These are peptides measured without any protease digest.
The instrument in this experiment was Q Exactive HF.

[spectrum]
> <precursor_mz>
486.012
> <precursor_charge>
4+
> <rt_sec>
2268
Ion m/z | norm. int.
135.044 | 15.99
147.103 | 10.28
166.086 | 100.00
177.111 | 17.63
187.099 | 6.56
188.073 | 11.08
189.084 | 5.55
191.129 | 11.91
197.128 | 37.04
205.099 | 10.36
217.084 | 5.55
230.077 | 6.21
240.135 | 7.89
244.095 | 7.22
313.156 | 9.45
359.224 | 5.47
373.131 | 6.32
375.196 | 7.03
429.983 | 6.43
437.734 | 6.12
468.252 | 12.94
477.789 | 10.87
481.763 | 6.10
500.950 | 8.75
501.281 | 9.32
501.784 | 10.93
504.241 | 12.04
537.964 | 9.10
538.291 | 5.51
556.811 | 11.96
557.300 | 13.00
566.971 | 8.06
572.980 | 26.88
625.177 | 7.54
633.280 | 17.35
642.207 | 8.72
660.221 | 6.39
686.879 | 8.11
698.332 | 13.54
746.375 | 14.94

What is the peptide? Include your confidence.
(-17.03)-QLSEKEIQKKIEEERA (almost certain)

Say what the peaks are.
- 375.196: y3 +ERA
- 504.241: y4 +E
- 633.280: y5 +E
- 746.375: y6 +I
- 437.734: y7^2+ +K
- 501.784: y8^2+ +K
- 686.879: y11^2+ +EIQ
- 500.950: y12^3+ +K
- 572.980: y14^3+ +SE
- 429.983: y14^4+
- 698.332: b6
- 556.811: y9-18^2+
- 557.300: y9-17^2+
- 197.128: a2
- 481.763: parent-17^4+
- 501.281: y12^3+ isotope